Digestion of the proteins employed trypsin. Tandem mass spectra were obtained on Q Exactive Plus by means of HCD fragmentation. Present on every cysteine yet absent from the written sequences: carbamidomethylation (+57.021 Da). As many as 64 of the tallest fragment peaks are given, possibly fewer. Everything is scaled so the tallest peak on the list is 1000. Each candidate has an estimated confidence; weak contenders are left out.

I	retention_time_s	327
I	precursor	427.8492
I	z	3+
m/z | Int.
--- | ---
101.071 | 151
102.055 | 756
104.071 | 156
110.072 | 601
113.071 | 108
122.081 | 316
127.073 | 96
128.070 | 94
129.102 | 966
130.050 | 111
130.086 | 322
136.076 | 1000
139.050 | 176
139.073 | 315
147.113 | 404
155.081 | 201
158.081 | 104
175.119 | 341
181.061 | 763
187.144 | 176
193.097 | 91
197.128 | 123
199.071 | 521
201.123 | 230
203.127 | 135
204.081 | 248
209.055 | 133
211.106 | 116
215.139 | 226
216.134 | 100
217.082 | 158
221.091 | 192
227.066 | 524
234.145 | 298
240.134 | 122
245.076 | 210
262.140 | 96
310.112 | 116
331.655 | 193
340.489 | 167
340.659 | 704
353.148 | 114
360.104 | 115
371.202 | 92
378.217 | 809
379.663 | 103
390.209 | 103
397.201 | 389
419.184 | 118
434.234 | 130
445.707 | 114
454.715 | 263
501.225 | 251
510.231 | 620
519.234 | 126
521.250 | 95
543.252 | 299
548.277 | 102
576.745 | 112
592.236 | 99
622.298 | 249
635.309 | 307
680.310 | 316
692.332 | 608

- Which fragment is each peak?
  y1+ 147.113, y2+ 234.145, y3+ 371.202, y5+ 543.252, y6+ 680.310, y6++ 340.659, y7++ 397.201, y8++ 454.715, y9++ 519.234, y10++ 576.745, b2+ 245.076, y1-H2O+ 129.102, y1-NH3+ 130.086, y2-H2O+ 216.134, y6-H2O++ 331.655, y8-H2O++ 445.707, y9-H2O++ 510.231, b2-H2O+ 227.066, a1+ 102.055, a2+ 217.082, internal HDG 310.112, internal DED 360.104, immonium H 110.072

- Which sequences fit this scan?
  EDEDIHDGHSK
Estimated probability: 99%

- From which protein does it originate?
  Rhodanese domain-containing protein (AXG93_2053s1050, A0A176VR13), residues 171 to 181.

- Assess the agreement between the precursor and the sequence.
  Calculation gives m/z 427.8496, hence an error of -0.9 ppm.